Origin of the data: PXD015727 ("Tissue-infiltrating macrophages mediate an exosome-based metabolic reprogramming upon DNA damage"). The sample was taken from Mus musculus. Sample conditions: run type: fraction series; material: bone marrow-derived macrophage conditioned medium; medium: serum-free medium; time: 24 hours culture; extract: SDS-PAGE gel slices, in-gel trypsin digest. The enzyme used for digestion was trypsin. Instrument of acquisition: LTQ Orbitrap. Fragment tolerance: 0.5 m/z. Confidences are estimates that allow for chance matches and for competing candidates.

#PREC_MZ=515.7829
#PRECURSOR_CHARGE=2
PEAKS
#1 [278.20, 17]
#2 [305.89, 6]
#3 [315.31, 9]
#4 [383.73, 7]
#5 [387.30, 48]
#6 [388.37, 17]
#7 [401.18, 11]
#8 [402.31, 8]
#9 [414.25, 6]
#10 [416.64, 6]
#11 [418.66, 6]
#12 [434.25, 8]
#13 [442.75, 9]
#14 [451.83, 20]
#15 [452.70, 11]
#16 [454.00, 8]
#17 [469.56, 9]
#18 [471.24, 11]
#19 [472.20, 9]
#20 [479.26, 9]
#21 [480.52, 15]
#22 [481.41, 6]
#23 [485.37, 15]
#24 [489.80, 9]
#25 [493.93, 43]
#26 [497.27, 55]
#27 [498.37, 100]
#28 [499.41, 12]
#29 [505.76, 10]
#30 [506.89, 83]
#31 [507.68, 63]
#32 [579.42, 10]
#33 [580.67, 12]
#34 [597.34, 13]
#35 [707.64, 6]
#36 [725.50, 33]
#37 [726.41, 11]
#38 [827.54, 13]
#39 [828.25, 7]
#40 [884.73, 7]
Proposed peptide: (cam)-TFKQQHGK, probability 60%
Observed mass: 1029.551 Da
Fragment matches: 469.56: y4, 597.34: y5, 725.50: y6, 434.25: b3, 827.54: b6, 414.25: b6^2+, 884.73: b7, 278.20: a2, 506.89: p-H2O^2+, 726.41: y6 isotope